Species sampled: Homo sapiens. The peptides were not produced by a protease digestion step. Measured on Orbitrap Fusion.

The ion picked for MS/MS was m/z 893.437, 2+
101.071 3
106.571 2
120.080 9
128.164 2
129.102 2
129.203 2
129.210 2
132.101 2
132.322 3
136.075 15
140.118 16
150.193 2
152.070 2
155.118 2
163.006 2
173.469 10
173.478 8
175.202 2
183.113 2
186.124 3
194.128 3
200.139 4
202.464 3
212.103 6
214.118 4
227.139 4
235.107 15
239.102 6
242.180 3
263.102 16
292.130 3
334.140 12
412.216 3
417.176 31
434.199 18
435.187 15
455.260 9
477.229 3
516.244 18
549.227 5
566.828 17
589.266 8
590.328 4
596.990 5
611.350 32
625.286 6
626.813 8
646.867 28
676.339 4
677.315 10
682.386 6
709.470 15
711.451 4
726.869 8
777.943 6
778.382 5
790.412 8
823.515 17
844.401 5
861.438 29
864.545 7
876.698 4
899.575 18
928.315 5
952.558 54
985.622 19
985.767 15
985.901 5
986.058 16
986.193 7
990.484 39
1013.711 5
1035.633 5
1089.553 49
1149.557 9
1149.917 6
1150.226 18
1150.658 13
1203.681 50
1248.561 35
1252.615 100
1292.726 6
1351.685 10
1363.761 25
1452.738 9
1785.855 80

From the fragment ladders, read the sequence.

The precursor at m/z 893.437 with charge 2+ has a neutral mass of 1784.859 Da.

y series, read from the C-terminus, beginning at water plus a proton (19.018):
y? 434.199: +415.181 = a stretch of undetermined residues
y? 549.227: +115.028 = D
y? 677.315: +128.088 = K
y? 790.412: +113.097 = L/I
y? 861.438: +71.026 = A
y? 990.484: +129.046 = E
y? 1089.553: +99.069 = V
y? 1252.615: +163.062 = Y
y? 1351.685: +99.070 = V
y? 1452.738: +101.053 = T
Going from the last y ion to the whole peptide (MH+): 333.13 = a gap, perhaps F + W, or M(+15.99) + W

Reading the b ions from the N-terminus, with a proton (1.007) as the start:
b2 263.102: +262.095 = a gap, perhaps D + F, or M + M
b3 334.140: +71.038 = A
b4 435.187: +101.047 = T

The steps fix [262.095]ATVYVEALKD[415.181], where a mass stands for residues that they leave open. Mass does not tell L from I, so L stands for either.

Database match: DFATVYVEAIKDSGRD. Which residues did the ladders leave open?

262.095: DF, 262.095 by calculation
415.181: SGRD, 415.182 by calculation
Whole peptide: calculated 1784.858 Da, measured 1784.859.

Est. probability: 99%
Fragment annotation: [(434.199, "y4"), (549.227, "y5"), (677.315, "y6"), (790.412, "y7"), (861.438, "y8"), (990.484, "y9"), (1089.553, "y10"), (1252.615, "y11"), (626.813, "y11(2+)"), (1351.685, "y12"), (676.339, "y12(2+)"), (1452.738, "y13"), (726.869, "y13(2+)"), (263.102, "b2"), (334.140, "b3"), (435.187, "b4"), (417.176, "b4-H2O"), (516.244, "b5-H2O"), (778.382, "b7-H2O"), (235.107, "a2"), (1785.855, "precursor"), (120.080, "F immonium"), (136.075, "Y immonium")]